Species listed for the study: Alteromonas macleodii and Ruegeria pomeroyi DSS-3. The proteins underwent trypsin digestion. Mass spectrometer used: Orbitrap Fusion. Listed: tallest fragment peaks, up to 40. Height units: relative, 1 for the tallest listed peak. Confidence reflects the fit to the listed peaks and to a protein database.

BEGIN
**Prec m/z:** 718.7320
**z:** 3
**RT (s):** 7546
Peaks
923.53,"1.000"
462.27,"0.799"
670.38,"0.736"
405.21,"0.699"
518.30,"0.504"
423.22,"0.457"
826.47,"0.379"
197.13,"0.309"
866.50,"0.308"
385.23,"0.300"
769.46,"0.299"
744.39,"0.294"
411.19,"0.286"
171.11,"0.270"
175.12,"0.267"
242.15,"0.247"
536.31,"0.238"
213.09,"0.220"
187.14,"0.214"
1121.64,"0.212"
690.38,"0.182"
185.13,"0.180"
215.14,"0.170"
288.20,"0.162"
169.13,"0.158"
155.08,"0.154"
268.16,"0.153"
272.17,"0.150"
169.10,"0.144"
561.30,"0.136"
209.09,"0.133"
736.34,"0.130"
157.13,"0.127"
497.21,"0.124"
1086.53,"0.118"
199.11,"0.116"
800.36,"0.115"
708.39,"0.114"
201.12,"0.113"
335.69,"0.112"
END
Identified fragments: y1 +R (175.12) | y2 +L (288.20) | y7 (769.46) | y7++ (385.23) | y8 +G (826.47) | y9 +P (923.53) | y9++ (462.27) | y11 +PT (1121.64) | y17++ (866.50) | b2 +(pyro)-QP (209.09) | b4 +LT (423.22) | b5 +L (536.31) | b7 +AT (708.39) | b4-H2O (405.21) | b5-H2O (518.30) | b7-H2O (690.38) | internal PG (155.08) | internal LA-CO (157.13) | internal PT-CO (171.11) | internal LA (185.13) | internal LT-CO (187.14) | internal LT-H2O (197.13) | internal PT (199.11) | internal PD (213.09) | internal LT (215.14) | internal PDPT (411.19)
Ranking: {"(pyro)-QPLTLATLPDPTPGPGEVVLR": 0.99}
Modified residues: cyclisation to pyroglutamate on the N-terminus; Calculated mass: 2153.1732 Da; Precursor mass error: +0.4 ppm; Taxon: Ruegeria pomeroyi; Observed mass: 2153.174 Da